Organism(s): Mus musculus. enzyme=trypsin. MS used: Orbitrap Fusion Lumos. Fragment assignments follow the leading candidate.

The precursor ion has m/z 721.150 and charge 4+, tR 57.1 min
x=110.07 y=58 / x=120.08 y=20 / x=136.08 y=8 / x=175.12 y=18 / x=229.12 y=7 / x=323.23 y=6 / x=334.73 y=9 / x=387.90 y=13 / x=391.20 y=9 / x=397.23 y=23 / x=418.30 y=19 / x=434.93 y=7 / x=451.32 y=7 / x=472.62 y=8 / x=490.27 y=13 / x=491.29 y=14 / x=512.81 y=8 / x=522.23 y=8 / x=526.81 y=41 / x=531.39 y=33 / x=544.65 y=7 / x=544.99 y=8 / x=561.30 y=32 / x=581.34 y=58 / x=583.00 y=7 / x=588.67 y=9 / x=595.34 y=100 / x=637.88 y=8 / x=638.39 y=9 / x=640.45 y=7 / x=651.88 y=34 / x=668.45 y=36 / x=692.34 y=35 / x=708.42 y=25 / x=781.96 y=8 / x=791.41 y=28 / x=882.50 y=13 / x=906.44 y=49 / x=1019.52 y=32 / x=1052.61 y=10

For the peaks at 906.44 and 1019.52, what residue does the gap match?
The observed gap, 113.08, agrees with the residue mass of leucine or isoleucine (L/I), 113.08.

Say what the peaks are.
110.07 = imm H; 120.08 = imm F; 175.12 = y1; 334.73 = b3++; 391.20 = y3; 397.23 = b8+++; 418.30 = b1; 434.93 = b9+++; 472.62 = b10+++; 490.27 = y4; 491.29 = b6++; 522.23 = int(PSEAH); 526.81 = b7++; 531.39 = b2; 561.30 = y5; 588.67 = b13+++; 595.34 = b8++; 640.45 = a3; 651.88 = b9++; 668.45 = b3; 692.34 = y6; 708.42 = b10++; 781.96 = b11++; 791.41 = y7; 882.50 = b13++; 906.44 = y8; 1019.52 = y9; 1052.61 = b7

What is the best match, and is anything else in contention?
[+304.2071]-ILHPSEAHILFSNVLDVMAVSER, probability 99%

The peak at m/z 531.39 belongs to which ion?
That peak, m/z 531.39, is b2: the first 2 residues (IL), charge 1+.